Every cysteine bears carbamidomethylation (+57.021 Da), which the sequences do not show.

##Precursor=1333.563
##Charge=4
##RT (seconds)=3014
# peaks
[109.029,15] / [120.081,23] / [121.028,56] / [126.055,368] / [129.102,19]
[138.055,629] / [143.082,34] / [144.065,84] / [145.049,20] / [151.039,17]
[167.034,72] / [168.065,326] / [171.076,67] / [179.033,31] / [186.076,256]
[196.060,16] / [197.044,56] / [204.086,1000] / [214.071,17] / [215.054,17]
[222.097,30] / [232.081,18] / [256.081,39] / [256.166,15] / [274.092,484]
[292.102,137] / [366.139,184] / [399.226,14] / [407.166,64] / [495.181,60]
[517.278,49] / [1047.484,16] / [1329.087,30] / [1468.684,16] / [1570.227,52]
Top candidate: unknown

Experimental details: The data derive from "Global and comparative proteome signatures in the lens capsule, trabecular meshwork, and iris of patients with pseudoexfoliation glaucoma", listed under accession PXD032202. In terms of species, the sample is from Homo sapiens. Tissue lysed in guanidine-HCl, reduced with TCEP, alkylated with iodoacetamide, trypsin digested, C18 cleanup; EASY-nLC 1000 nanoLC (90 min gradient) on Q Exactive, top10 HCD DDA, label-free. Proteins were cut into peptides with trypsin. Instrument: Q Exactive; fragmentation: HCD.